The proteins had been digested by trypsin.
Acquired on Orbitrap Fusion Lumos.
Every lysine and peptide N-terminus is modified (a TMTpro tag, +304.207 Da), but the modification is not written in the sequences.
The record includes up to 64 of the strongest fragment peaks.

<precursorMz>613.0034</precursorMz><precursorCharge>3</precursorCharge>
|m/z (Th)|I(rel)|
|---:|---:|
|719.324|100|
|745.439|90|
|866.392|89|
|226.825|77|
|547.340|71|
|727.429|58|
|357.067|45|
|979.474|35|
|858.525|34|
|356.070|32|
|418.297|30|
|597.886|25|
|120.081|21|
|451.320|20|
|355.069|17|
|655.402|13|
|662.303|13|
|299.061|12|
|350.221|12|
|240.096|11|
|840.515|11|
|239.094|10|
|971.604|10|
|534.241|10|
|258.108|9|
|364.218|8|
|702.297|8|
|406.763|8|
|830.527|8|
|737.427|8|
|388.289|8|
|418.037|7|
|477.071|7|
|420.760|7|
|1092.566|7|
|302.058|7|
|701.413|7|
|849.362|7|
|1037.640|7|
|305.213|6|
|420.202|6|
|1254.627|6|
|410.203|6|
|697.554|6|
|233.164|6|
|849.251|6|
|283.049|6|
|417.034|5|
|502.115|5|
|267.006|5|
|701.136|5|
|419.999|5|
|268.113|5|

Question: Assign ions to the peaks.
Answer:
* 719.32 = y6
* 745.44 = b4
* 866.39 = y7
* 547.34 = b2
* 727.43 = b4-H2O
* 979.47 = y8
* 858.53 = b5
* 418.30 = b1
* 120.08 = immonium F
* 662.30 = y5
* 840.52 = b5-H2O
* 971.60 = b6
* 534.24 = y4
* 702.30 = y6-NH3
* 830.53 = a5
* 1092.57 = y9
* 849.36 = y7-NH3
* 305.21 = tag ion
* 420.20 = y3

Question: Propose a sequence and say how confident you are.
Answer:
#1 LEPTILFGQNNMR [99%]

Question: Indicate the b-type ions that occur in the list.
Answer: b1, b2, b4, b5 and b6.

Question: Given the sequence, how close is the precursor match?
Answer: Calc. m/z 613.0036, error -0.3 ppm.